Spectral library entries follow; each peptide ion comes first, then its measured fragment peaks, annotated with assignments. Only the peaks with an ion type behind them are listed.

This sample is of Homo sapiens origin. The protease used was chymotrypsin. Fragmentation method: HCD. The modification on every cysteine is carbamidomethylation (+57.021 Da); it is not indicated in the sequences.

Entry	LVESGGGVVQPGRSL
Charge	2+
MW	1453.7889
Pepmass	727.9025
m/z (Th)	Int.	Ion
185.165	48	a2
199.072	2	int. ES-18
201.124	2	y2-18
213.160	36	b2
217.083	2	int. ES
228.135	1	int. VQ
229.119	4	int. VE
271.141	1	int. GGGV
311.184	2	int. PGR
314.209	1	a3
316.151	2	int. VES
342.204	10	b3
370.210	1	y7-17^2
375.236	1	y3
429.236	3	b4
432.258	3	y4
468.247	1	b5-18
486.258	1	b5
511.300	1	y5-18
512.285	3	y5-17
529.311	100	y5
543.279	1	b6
572.306	2	a7
582.290	4	b7-18
600.301	7	b7
612.822	1	y13-18^2
621.828	2	y13^2
639.360	4	y6-18
640.344	6	y6-17
657.370	41	y6
671.374	5	a8
681.359	5	b8-18
699.369	12	b8
718.899	1	precursor-18^2
756.439	50	y7
780.428	2	b9-18
798.438	6	b9
855.507	9	y8
908.486	2	b10-18
912.529	15	y9
926.497	4	b10
969.550	23	y10
1026.572	34	y11
1095.594	2	y12-18
1113.604	52	y12
1224.637	7	y13-18
1242.647	51	y13
1341.716	2	y14
END
Assignment confidence: 99%

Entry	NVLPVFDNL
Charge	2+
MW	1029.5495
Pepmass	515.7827
m/z (Th)	Int.	Ion
120.081	24	F immonium
132.102	14	y1
169.134	15	int. PV-28
183.150	2	int. LP-28
186.124	100	a2
197.129	25	int. PV
211.145	6	int. LP
214.119	76	b2
228.135	2	y2-18
229.119	9	y2-17
230.078	8	int. DN
235.108	2	int. FD-28
246.145	13	y2
247.145	1	int. VF
263.103	15	int. FD
299.209	3	a3
309.193	6	b3-18
310.177	4	b3-17
310.213	12	int. VLP
327.203	44	b3
343.162	1	y3-18
344.146	5	y3-17
344.198	17	int. PVF
361.172	2	y3
377.146	7	int. FDN
424.256	10	b4
457.282	5	int. LPVF
459.225	44	int. PVFD
490.231	2	y4-18
491.215	6	y4-17
495.330	2	a5
506.298	2	b5-17
508.241	7	y4
523.325	11	b5
573.268	11	int. PVFDN
642.398	2	a6
653.366	2	b6-17
670.393	4	b6
686.352	8	y6-18
687.336	14	y6-17
704.362	21	y6
799.435	2	y7-18
800.421	3	y7-17
817.446	14	y7
899.462	2	b8
END
Assignment confidence: 99%

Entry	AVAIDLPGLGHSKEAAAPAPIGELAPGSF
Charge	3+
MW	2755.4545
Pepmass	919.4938
m/z (Th)	Int.	Ion
166.087	7	y1
171.113	11	b2
214.119	2	int. AAA
235.108	6	y2-18
242.114	16	int. PGS
242.151	16	b3
253.119	11	y2
300.157	9	int. AID
310.141	4	y3
326.172	3	int. DLP
327.240	5	a4
355.235	4	b4
371.194	4	int. GELA
379.235	3	int. PAPI
389.183	12	y4-18
397.210	5	int. PIGE
399.225	9	int. VAID
407.194	100	y4
413.241	2	int. AIDL
452.252	3	b5-18
470.263	22	b5
478.232	9	y5
510.295	3	int. PIGEL
555.352	3	a6
565.300	4	int. PAPIGE
581.332	7	int. PIGELA
583.347	15	b6
987.523	3	y10
990.546	3	b21^2
1083.586	8	b23^2
1087.568	5	y23^2
1131.618	2	b12
1132.616	3	b12+i
1140.128	7	b24^2
1140.629	10	b24^2+i
1155.609	4	y12
1167.142	4	b25-17^2
1175.645	15	b25^2
1459.800	3	b15
1530.830	3	b16
1601.869	9	b17
END
Assignment confidence: 99%

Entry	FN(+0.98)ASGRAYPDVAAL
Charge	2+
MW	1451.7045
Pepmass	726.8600
m/z (Th)	Int.	Ion
132.102	21	y1
136.076	9	Y immonium
143.082	15	int. AA
171.113	4	int. VA
203.140	36	y2
213.088	28	int. PD
235.108	8	a2
242.151	4	int. VAA
263.103	19	b2
274.177	6	y3
286.141	8	int. DVA
312.156	21	int. PDV
334.141	10	b3
353.172	5	b7^2
357.178	6	int. DVAA
383.194	14	int. PDVA
434.703	3	b8^2
454.231	8	int. PDVAA
483.229	3	b9^2
531.738	4	b10-18^2
540.743	29	b10^2
581.272	5	b11-18^2
585.326	11	y6
590.277	34	b11^2
606.302	8	a6
616.790	4	b12-18^2
625.796	18	b12^2
634.296	5	b6
661.314	5	b13^2
677.339	3	a7
705.334	9	b7
840.402	17	a8
868.397	74	b8
1032.551	4	y10
1080.477	100	b10
1119.582	4	y11
1179.546	39	b11
1190.619	5	y12
1222.585	13	a12
1250.584	49	b12
1293.626	3	a13
1321.621	10	b13
END
Assignment confidence: 99%

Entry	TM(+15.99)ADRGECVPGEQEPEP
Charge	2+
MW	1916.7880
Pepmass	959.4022
m/z (Th)	Int.	Ion
227.103	47	y2-18
284.125	4	int. PGE
324.156	4	y3-18
342.167	39	y3
412.184	8	int. PGEQ
471.210	3	y4
541.227	27	int. PGEQE
638.280	4	int. PGEQEP
767.323	20	y7-18
777.321	5	b7
788.824	6	b14^2
864.375	4	y8-18
882.386	46	y8
937.353	7	b8
972.422	15	b9-64
981.455	2	y9
1008.426	28	a9
1036.421	100	b9
1133.475	2	b10
1190.496	3	b11
1255.540	4	b12-64
1319.539	14	b12
1383.599	4	b13-64
1447.597	10	b13
1512.641	19	b14-64
1548.645	6	a14
1576.639	51	b14
END
Assignment confidence: 98%